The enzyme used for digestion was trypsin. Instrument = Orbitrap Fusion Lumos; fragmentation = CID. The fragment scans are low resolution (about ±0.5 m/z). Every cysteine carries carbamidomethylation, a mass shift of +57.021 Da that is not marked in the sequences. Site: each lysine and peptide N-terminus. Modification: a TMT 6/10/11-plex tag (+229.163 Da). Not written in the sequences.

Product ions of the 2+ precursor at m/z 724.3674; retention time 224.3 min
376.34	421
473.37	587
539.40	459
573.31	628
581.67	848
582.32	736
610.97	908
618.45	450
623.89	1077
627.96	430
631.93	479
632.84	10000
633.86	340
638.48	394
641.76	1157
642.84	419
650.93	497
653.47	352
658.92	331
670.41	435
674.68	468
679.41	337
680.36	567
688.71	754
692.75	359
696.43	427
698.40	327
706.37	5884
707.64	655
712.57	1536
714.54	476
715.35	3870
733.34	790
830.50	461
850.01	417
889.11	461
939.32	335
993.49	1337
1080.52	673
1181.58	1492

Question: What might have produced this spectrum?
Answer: FLQDPYSTTF (almost certain)

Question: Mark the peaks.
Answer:
1181.58: b8
993.49: b6
733.34: b4
1080.52: b7
830.50: b5
618.45: b3

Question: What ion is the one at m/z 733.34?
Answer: You are looking at b4 at m/z 733.34, which corresponds to the first 4 residues (FLQD), charge 1+.

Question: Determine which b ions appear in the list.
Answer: b3, b4, b5, b6, b7 and b8.